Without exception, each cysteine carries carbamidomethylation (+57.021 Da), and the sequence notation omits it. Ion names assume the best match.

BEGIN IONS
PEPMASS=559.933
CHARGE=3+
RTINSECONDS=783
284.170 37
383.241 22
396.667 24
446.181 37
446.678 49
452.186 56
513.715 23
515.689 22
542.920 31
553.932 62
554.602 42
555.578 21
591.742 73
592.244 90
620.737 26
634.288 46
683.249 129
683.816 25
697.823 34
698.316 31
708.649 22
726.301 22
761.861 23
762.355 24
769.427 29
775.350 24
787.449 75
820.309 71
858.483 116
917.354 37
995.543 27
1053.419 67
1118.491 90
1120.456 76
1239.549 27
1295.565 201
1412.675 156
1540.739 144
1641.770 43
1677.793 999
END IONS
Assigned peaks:
- 284.170: y2 +HK
- 383.241: y3 +V
- 787.449: y6 +YQI
- 858.483: y7 +A
- 995.543: y8 +H
- 1412.675: y12
- 1540.739: y13 +Q
- 452.186: b4
- 683.249: b6 +AC
- 820.309: b7 +H
- 446.181: b8^2+ +A
- 591.742: b10^2+ +YQ
- 1295.565: b11 +I
- 697.823: b12^2+ +V
- 698.316: y12-17^2+
- 761.861: y13-18^2+
- 762.355: y13-17^2+
- 553.932: prec-18^3+
- 1677.793: prec
- 592.244: b10^2+ 13C
Possible identities: {"HQADACHAYQIVHK": 0.99}
Modified residues: only the fixed ones | Backbone bonds with an ion: 9 of 13 | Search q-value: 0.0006 | Precursor neutral mass: 1676.777 Da | Order not fixed by the main ion series: A3-D4, A5-C6, Y9-Q10, H13-K14

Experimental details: Conditions of this sample: organism: Oncorhynchus mykiss. The protein sample was treated with trypsin for digestion. Acquisition was done on timsTOF Pro.